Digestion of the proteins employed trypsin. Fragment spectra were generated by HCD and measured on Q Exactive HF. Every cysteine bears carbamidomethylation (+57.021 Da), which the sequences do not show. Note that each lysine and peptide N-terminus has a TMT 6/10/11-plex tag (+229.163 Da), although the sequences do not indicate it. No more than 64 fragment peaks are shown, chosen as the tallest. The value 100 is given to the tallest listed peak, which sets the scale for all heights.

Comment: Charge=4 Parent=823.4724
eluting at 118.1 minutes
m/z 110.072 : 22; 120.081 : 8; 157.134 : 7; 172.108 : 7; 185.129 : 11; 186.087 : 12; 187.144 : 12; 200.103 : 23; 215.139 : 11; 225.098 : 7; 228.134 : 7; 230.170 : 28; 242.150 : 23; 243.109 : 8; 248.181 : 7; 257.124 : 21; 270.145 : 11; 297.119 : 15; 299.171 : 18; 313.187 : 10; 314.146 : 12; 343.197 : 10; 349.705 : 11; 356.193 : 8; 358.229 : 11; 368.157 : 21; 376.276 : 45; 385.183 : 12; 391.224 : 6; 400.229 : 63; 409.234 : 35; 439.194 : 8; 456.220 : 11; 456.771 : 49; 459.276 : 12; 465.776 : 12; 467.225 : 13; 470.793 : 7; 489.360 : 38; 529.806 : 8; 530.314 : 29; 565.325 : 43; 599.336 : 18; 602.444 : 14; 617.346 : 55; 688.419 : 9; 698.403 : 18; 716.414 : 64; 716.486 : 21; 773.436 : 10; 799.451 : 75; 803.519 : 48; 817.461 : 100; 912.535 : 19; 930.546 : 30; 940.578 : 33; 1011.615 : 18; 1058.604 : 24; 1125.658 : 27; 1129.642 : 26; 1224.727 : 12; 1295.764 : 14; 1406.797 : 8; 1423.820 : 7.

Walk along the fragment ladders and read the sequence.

With m/z 823.4724 and charge 4+, the precursor has a neutral mass of 3289.860 Da.

y series read C-terminus first; origin at water plus a proton (19.018):
y1 376.276: +357.258 = K(+229.16)
y2 489.360: +113.084 = L/I
y3 602.444: +113.084 = L/I
y4 716.486: +114.042 = N
y5 803.519: +87.033 = S
y6 940.578: +137.059 = H
y7 1011.615: +71.037 = A
y8 1125.658: +114.043 = N
y9 1224.727: +99.069 = V
y10 1295.764: +71.037 = A
y11 1423.820: +128.056 = Q
Going from the last y ion to the whole peptide (MH+): 1867.05 = residues not identified by this step

Here is the b series, read from the N-terminus and starting from a proton (1.007):
b1 358.229: +357.222 = Q with the terminal +229.16
b2 459.276: +101.047 = T
b3 530.314: +71.038 = A
b4 617.346: +87.032 = S
b5 716.414: +99.068 = V
b6 817.461: +101.047 = T
b7 930.546: +113.085 = L/I
b8 1058.604: +128.058 = Q
b9 1129.642: +71.038 = A

From b 1129.642, y 1423.820 and the neutral mass: 738.41 = residues not identified by this step

From these steps alone: QTASVTLQA(738.41 Da)QAVNAHSNLLK. Any L could be I.

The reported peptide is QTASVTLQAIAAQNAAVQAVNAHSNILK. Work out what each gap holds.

IAAQNAAV accounts for the 738.41 gap (calc. 738.402).
Its calculated mass is 3289.851 Da, and the precursor gives 3289.860.

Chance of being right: 99%
Fragment ions: 110.072 imm(H); 157.134 int. AI-CO; 172.108 int. QA-CO; 185.129 int. AI; 186.087 int. NA; 187.144 int. TL-CO; 200.103 int. QA; 215.139 int. TL; 225.098 int. HS; 228.134 int. VQ; 230.170 tag ion; 242.150 int. LQ; 243.109 int. QN; 257.124 int. NAA; 299.171 int. AVQ; 313.187 int. LQA; 314.146 int. AQN; 343.197 int. TLQ; 356.193 int. NAAV; 358.229 b1; 376.276 y1; 385.183 int. AAQN; 459.276 b2; 470.793 y6++; 489.360 y2; 530.314 b3; 599.336 b4-H2O; 602.444 y3; 617.346 b4; 688.419 a5; 698.403 b5-H2O; 716.414 b5; 716.486 y4; 799.451 b6-H2O; 803.519 y5; 817.461 b6; 912.535 b7-H2O; 930.546 b7; 940.578 y6; 1011.615 y7; 1058.604 b8; 1125.658 y8; 1129.642 b9; 1224.727 y9; 1295.764 y10; 1406.797 y11-NH3; 1423.820 y11